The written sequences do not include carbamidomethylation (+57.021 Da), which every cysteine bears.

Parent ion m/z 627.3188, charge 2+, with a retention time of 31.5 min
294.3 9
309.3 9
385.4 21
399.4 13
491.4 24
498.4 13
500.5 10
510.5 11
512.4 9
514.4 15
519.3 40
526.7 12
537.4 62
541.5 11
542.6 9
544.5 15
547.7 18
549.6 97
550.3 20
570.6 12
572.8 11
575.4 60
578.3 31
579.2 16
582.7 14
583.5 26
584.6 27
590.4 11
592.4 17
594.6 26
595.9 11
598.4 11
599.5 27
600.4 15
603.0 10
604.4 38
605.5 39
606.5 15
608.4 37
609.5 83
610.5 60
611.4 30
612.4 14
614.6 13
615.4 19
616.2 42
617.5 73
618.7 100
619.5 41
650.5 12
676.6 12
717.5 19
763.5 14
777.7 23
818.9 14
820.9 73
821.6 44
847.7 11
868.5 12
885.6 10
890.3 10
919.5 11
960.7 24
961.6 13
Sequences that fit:
1. VGHNEIIGVCR 0.90
PTMs: only the fixed ones
Formula: C52H88N18O16S
Precursor mass error: -9.2 ppm
Share of listed intensity explained: 29%
Bond coverage: 6 of 10
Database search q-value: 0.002
Source protein: Synaptotagmin-6 (Syt6, Q9R0N8)
Protein positions: 457-467
Order not shown by the fragments: N4-E5, G8-R11
Fragment ions: 294.3 b3; 491.4 y4; 519.3 b5-H2O; 537.4 b5; 549.6 y9²⁺; 578.3 y10²⁺; 604.4 y5; 618.7 precursor-H2O²⁺; 650.5 b6; 717.5 y6; 763.5 b7; 960.7 y8; 961.6 y8 isotope

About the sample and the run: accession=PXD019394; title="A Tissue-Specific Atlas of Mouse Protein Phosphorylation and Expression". organism=Mus musculus. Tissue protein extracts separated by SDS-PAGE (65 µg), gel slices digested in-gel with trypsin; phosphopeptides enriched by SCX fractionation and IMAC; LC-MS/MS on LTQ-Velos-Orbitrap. Experimental condition: run type: fraction series; material: brain; extract: whole proteome, in-gel tryptic digest; fraction: 8. The peptides come from proteins digested with trypsin. Ions fragmented via CID. Low-resolution MS/MS; allow 0.5 m/z on fragment masses.